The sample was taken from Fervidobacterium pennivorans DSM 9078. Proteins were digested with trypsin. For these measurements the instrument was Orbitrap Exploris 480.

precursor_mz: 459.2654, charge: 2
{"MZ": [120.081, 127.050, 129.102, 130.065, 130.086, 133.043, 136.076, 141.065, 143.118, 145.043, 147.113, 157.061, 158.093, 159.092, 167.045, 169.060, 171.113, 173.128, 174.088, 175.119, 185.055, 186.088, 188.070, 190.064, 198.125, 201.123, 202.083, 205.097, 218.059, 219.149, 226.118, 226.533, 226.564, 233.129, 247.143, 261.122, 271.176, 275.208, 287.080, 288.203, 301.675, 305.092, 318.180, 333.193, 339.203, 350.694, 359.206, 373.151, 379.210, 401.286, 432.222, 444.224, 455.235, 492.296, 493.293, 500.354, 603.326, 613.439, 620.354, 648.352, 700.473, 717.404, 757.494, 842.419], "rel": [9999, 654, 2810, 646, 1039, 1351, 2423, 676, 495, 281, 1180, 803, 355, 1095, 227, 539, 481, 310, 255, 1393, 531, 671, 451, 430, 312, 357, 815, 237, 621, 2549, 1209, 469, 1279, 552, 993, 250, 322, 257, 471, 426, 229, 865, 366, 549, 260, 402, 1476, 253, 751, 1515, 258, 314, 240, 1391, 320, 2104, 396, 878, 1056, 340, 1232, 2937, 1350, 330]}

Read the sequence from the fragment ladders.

The precursor is at m/z 459.2654, its charge is 2+, and its neutral mass is 916.516 Da.

We read the y series from the C-terminus, starting from water plus a proton (19.018):
y1 175.119: +156.101 = R
y2 288.203: +113.084 = L/I
y3 401.286: +113.083 = L/I
y4 500.354: +99.068 = V
y5 613.439: +113.085 = L/I
y6 700.473: +87.034 = S
y7 757.494: +57.021 = G
From the end of the y ladder to the whole peptide (MH+): 160.03 = C(+57.02)

b-ion series, N-terminus onward, starting at 1.007 (a proton):
b2 218.059: +217.052 = maybe C(+57.02) + G; order not shown
b3 305.092: +87.033 = S

C[Carbamidomethyl]GSLVIIR, calculated mass 916.516 Da, is the peptide that was matched. Caveat: nothing in these steps tells L from I.

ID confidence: 99%
Assigned peaks: {"500.354": "y4", "401.286": "y3", "175.119": "y1", "133.043": "a1", "757.494": "y7", "700.473": "y6", "613.439": "y5", "305.092": "b3", "218.059": "b2", "287.080": "b3-H2O", "190.064": "a2", "288.203": "y2", "158.093": "y1-NH3", "271.176": "y2-NH3"}